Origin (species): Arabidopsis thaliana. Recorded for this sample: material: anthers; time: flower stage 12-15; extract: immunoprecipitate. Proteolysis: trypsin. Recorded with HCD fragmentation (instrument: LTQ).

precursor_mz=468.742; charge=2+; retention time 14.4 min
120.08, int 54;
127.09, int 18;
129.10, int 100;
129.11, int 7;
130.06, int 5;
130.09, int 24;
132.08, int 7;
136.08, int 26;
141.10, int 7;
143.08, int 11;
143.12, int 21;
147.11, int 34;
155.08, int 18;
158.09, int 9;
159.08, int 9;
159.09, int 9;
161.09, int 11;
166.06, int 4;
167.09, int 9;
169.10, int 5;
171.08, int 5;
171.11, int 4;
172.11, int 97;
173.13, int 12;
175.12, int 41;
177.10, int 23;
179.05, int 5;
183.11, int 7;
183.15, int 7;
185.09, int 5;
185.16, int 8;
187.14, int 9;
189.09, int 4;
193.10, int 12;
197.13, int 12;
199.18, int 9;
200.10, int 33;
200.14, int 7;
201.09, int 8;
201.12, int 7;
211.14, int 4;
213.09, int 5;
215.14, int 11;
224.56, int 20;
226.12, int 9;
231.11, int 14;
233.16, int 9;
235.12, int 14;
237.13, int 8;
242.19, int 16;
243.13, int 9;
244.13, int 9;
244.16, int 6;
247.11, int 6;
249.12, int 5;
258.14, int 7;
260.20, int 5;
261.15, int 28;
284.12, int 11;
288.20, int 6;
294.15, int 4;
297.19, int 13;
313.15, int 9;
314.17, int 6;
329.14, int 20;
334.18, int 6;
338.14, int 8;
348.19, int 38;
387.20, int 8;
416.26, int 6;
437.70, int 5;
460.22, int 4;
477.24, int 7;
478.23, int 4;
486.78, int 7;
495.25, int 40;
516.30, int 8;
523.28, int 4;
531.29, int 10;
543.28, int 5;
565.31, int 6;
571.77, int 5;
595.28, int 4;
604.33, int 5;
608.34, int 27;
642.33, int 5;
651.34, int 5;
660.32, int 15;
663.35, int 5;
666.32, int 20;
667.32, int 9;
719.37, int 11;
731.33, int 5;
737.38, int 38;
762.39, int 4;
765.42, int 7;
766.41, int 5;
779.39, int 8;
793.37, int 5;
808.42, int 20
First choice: [+57.0215]-AAEIFSNK [0.90]
Molecular formula: C41H65N11O14
Intensity explained: 45%
Bonds covered: 7 of 7
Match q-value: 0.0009
Fragment annotation:
* 120.08 = F immonium
* 129.10 = y1-H2O+
* 130.09 = y1-NH3+
* 147.11 = y1+
* 172.11 = a2+
* 200.10 = b2+
* 244.13 = y2-NH3+
* 261.15 = y2+
* 314.17 = AEI internal
* 329.14 = b3+
* 348.19 = y3+
* 477.24 = y4-H2O+
* 478.23 = y4-NH3+
* 495.25 = y4+
* 608.34 = y5+
* 719.37 = y6-H2O+
* 737.38 = y6+
* 808.42 = y7+